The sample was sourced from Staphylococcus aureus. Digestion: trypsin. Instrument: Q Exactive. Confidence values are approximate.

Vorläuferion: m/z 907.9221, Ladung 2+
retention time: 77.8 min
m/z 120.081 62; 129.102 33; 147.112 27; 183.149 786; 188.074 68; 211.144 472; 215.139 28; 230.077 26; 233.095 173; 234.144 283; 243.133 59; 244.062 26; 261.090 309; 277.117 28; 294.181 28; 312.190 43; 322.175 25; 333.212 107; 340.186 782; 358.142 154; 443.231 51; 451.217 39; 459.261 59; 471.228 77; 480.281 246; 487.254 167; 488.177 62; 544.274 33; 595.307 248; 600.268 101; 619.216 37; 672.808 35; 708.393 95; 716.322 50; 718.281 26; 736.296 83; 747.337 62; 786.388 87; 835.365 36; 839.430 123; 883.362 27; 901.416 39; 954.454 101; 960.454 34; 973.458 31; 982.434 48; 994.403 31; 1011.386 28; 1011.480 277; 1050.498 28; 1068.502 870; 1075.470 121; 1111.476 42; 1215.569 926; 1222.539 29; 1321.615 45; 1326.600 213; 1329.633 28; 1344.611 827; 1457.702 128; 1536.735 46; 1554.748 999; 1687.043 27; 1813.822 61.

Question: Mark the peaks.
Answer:
y1 147.112
y2 234.144
y3 333.212
y4 480.281
y5 595.307
y6 708.393
y7 839.430
y8 954.454
y9 1011.480
y10 1068.502
y11 1215.569
y12 1344.611
y12++ 672.808
y13 1457.702
y14 1554.748
b2 261.090
b3 358.142
b4 471.228
b5 600.268
b6 747.337
y1-H2O 129.102
y10-H2O 1050.498
y12-H2O 1326.600
y14-H2O 1536.735
a2 233.095
a4 443.231
int. PI-CO 183.149
int. PI 211.144
int. IE-CO 215.139
int. GGD 230.077
int. IE 243.133
int. EF 277.117
int. EPI-H2O 322.175
int. EPI 340.186
int. PIEF 487.254
int. PIEFG 544.274
imm(F) 120.081

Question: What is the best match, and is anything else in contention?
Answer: MEPIEFGGDMIDFVSK
Assignment confidence: confident
Alternative assignments: none